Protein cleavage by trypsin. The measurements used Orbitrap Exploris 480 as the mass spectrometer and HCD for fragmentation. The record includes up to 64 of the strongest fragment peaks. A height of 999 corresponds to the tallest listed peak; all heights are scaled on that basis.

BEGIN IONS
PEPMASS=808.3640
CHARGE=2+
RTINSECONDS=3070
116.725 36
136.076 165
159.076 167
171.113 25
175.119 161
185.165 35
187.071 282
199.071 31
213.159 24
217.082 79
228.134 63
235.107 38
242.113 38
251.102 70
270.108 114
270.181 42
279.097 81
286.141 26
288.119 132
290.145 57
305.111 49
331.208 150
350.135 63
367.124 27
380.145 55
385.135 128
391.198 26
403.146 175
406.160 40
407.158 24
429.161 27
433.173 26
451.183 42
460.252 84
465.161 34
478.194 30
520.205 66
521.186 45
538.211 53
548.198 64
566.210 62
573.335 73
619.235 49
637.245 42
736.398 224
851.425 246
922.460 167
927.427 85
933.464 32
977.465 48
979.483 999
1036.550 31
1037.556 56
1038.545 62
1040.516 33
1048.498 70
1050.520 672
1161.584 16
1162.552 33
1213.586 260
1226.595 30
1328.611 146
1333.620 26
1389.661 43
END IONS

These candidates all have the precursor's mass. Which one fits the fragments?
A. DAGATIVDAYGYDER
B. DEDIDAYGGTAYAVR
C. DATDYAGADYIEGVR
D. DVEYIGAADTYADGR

C fits best. Matched b and y ions stand at 3 for A, 1 for B, 16 for C and 1 for D.

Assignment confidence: secure
Ions assigned: 136.08 [Imm-Y], 159.08 [a(2)], 175.12 [y(1)], 187.07 [b(2)], 199.07 [internal-TD-18], 217.08 [internal-TD], 235.11 [internal-YA], 251.10 [internal-DY-28], 270.11 [b(3)-18], 279.10 [internal-DY], 286.14 [internal-EGV], 288.12 [b(3)], 331.21 [y(3)], 350.14 [internal-DYA], 380.15 [internal-TDY], 385.14 [b(4)-18], 403.15 [b(4)], 407.16 [internal-DYAG], 451.18 [internal-ATDY], 460.25 [y(4)], 538.21 [a(5)], 548.20 [b(5)-18], 566.21 [b(5)], 573.34 [y(5)], 619.24 [b(6)-18], 637.25 [b(6)], 736.40 [y(6)], 851.43 [y(7)], 922.46 [y(8)], 979.48 [y(9)], 1050.52 [y(10)], 1213.59 [y(11)], 1328.61 [y(12)]